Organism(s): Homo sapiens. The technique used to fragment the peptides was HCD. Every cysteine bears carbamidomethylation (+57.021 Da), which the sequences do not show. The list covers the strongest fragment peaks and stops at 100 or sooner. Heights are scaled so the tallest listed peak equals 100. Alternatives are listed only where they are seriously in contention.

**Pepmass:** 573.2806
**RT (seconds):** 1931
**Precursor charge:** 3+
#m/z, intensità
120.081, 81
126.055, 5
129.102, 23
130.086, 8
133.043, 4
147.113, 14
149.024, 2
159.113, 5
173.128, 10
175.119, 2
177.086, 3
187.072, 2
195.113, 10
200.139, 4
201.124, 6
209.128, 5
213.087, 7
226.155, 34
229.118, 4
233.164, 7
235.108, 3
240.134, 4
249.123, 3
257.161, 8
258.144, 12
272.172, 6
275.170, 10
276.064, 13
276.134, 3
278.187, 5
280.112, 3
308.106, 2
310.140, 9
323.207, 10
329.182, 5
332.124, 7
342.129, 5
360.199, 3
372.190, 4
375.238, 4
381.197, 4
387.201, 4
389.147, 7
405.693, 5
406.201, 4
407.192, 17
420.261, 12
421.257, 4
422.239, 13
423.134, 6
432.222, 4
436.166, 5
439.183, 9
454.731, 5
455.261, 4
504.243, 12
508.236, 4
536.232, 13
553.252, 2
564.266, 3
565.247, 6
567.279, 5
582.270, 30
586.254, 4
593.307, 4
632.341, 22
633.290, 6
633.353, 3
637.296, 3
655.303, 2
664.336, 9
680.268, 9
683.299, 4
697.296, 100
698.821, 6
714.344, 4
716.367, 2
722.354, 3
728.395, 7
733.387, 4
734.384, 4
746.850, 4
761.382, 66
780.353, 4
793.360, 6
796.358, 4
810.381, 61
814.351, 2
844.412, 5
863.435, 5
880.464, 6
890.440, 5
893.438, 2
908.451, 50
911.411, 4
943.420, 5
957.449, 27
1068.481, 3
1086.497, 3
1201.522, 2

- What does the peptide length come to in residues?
  A total of 14 residues.

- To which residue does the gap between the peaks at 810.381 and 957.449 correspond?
  Spacing 147.068 -> phenylalanine (F), residue mass 147.068.

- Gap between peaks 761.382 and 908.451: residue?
  Subtraction gives 147.069, which matches the residue mass of phenylalanine (F) (147.068).

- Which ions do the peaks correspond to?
  147.113 -> y1 | 275.170 -> y2 | 422.239 -> y3 | 582.270 -> y4 | 697.296 -> y5 | 810.381 -> y6 | 405.693 -> y6++ | 957.449 -> y7 | 1086.497 -> y8 | 1201.522 -> y9 | 226.155 -> b2 | 323.207 -> b3 | 420.261 -> b4 | 632.341 -> b6 | 761.382 -> b7 | 381.197 -> b7++ | 908.451 -> b8 | 454.731 -> b8++ | 129.102 -> y1-H2O | 130.086 -> y1-NH3 | 257.161 -> y2-H2O | 258.144 -> y2-NH3 | 565.247 -> y4-NH3 | 680.268 -> y5-NH3 | 793.360 -> y6-NH3 | 1068.481 -> y8-H2O | 209.128 -> b2-NH3 | 372.190 -> b7-H2O++ | 890.440 -> b8-H2O | 733.387 -> a7 | 567.279 -> p-H2O+++ | 195.113 -> internal PP | 201.124 -> internal LD-CO | 213.087 -> internal PD | 229.118 -> internal LD | 276.064 -> internal DC | 276.134 -> internal FQ | 280.112 -> internal CF-CO | 308.106 -> internal CF | 310.140 -> internal PPD | 342.129 -> internal PDE | 389.147 -> internal LDC | 407.192 -> internal PPPD | 423.134 -> internal DCF | 436.166 -> internal CFQ | 439.183 -> internal PPDE | 504.243 -> internal PPPPD | 536.232 -> internal PPPDE | 586.254 -> internal PPDEF | 633.290 -> internal PPPPDE | 683.299 -> internal PPPDEF | 120.081 -> Imm-F | 133.043 -> Imm-C(cam)

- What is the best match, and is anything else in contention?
  KPPPPDEFLDCFQK
Confidence in the match: high, 99%

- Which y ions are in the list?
  y1, y2, y3, y4, y5, y6, y7, y8 and y9.

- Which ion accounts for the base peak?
  What appears at m/z 697.296 is y5, namely the last 5 residues (DCFQK), charge 1+.

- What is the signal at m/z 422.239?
  The peak at m/z 422.239 is assigned to y3, which represents the last 3 residues (FQK), charge 1+.